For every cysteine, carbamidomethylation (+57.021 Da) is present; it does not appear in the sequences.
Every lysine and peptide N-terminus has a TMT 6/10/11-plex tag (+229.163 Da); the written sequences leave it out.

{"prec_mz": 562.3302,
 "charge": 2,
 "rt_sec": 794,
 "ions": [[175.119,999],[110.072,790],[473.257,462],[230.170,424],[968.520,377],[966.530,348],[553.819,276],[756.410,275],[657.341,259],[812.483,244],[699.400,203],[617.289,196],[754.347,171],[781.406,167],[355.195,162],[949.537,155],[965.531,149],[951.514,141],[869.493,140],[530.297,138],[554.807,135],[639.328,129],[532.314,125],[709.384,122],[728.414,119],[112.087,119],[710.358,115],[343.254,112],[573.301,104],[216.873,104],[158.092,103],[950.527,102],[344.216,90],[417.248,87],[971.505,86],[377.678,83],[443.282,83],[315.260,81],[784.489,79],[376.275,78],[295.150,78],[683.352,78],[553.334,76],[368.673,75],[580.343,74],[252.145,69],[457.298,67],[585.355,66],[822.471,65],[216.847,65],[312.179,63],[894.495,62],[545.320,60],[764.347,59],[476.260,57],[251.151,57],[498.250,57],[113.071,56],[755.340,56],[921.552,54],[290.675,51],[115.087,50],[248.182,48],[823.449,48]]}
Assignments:
110.072,immonium H
112.087,immonium R-NH3
158.092,y1-NH3
175.119,y1
230.170,intact tag
295.150,y2-NH3
312.179,y2
315.260,a1
343.254,b1
457.298,b2
553.819,precursor-NH3(2+)
585.355,b3
699.400,b4
781.406,y6
784.489,a5
812.483,b5
921.552,a6
949.537,b6
First choice: INQNLHR
Match confidence: very high, 98%
Precursor mass error: -0.2 ppm
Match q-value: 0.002
Neutral mass: 1122.646 Da
Stretches of unproven order: none
Another precursor seems to contribute: NVHELER/2 at m/z 563.31, with y3 417.248, b2 443.282, b3 580.343, y5 683.352, b4 709.384, b5 822.471, b6 951.514

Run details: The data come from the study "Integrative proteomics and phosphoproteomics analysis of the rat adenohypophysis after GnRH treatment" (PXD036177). Source organism: Rattus norvegicus. Sample details: material: adenohypophysis; multiplexed conditions: negative control and GnRH (gonadorelin) treated. Proteolysis was carried out with trypsin. Data were collected with HCD fragmentation on Q Exactive HF.